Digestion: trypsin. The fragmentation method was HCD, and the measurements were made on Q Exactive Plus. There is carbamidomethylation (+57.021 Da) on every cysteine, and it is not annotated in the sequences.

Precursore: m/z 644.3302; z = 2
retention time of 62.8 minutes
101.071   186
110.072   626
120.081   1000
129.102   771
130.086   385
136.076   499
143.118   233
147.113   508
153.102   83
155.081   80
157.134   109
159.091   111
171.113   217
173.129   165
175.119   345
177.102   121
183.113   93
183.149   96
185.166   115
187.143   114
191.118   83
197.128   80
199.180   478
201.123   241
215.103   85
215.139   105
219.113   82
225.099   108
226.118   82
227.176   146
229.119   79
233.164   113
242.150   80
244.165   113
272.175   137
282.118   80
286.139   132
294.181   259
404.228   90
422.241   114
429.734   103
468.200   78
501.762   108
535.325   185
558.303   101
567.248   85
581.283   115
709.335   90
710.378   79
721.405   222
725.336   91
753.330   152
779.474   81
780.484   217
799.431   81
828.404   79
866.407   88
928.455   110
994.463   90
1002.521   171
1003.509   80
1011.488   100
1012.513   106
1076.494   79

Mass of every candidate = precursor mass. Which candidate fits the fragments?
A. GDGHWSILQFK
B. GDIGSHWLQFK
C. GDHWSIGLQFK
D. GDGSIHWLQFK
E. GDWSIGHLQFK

B, i.e. GDIGSHWLQFK.

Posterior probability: 99%
Peak assignments: immonium F at 120.081, y1-H2O at 129.102, immonium H at 110.072, y1 at 147.113, y1-NH3 at 130.086, y2 at 294.181, internal-DI-CO at 201.123, internal-IG-CO at 143.118, y5 at 721.405, internal-IG at 171.113, immonium Q at 101.071, y4 at 535.325, y8 at 1002.521, b7 at 753.330, b3 at 286.139, y3 at 422.241, immonium W at 159.091, y7-NH3 at 928.455, internal-SH at 225.099, y8^2 at 501.762, y6^2 at 429.734, y9^2 at 558.303, a7 at 725.336, y3-H2O at 404.228, b9 at 994.463, b8 at 866.407, b6 at 567.248, internal-LQ at 242.150, internal-GSH at 282.118, internal-DI at 229.119, internal-GSHW at 468.200